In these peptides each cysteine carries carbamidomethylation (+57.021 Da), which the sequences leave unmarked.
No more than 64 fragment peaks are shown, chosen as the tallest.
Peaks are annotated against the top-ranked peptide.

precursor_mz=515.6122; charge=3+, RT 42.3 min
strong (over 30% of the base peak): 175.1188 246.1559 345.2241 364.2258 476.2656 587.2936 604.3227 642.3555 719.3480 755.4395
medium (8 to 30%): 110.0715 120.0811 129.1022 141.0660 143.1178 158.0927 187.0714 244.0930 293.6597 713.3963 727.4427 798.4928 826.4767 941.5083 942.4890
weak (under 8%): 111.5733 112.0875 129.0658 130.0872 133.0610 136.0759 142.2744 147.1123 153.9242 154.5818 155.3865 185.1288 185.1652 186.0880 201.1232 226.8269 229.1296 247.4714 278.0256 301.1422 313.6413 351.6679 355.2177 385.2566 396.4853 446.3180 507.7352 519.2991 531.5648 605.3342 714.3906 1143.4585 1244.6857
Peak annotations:
175.1188,y1
246.1559,y2
345.2241,y3
476.2656,y4
604.3227,y5
719.3480,y6
642.3555,b6
755.4395,b7
826.4767,b8
941.5083,b9
158.0927,y1-NH3
229.1296,y2-NH3
587.2936,y5-NH3
351.6679,y6-NH3^2+
942.4890,y9-H2O
201.1232,a2
727.4427,a7
185.1288,internal-LA
187.0714,internal-AD
244.0930,internal-DQ
112.0875,imm. R-NH3
Leading candidate: LDRLSGLADQMVAR [very high, 99%]
Mods: none; Chemical formula: C64H113N21O21S; Explained intensity: 68%; From protein: CD2 antigen cytoplasmic tail-binding protein 2 (CD2BP2, O95400); Protein's organism: Homo sapiens; Precursor neutral mass: 1543.815 Da; Residues whose order the peaks leave open: L1-G6

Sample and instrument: Source species: Homo sapiens. The proteins were cleaved with trypsin. Peptides were fragmented with HCD.